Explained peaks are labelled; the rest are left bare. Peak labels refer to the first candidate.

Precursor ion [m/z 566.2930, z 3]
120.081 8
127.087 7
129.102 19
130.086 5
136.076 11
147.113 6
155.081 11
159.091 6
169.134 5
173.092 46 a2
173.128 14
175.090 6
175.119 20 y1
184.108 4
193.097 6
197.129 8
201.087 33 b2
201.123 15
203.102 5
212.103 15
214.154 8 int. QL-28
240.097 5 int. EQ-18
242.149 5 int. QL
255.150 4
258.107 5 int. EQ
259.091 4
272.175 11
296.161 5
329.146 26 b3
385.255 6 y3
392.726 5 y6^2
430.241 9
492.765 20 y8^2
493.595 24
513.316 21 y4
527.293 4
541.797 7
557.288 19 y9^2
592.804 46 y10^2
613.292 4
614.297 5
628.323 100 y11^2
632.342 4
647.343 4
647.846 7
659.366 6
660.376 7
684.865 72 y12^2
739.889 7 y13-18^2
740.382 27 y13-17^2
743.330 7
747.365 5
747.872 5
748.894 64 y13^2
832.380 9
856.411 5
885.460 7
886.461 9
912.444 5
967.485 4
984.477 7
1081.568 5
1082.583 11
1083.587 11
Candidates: {"AEQLAAEAERDQPLR": "very high, 99%"}
Elemental formula: C70H117N23O26
Mass error: +1.9 ppm
Bonds covered: 10 of 14
Source protein: Pre-mRNA-splicing factor SYF1 (XAB2, Q9HCS7)
Measured neutral mass: 1695.857 Da
Order taken from the database: A1-E2, A8-E9, R10-D11, P13-L14

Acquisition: The study's record names Homo sapiens and Mus musculus. Peptides were generated by digestion with trypsin. These spectra were measured on Q Exactive.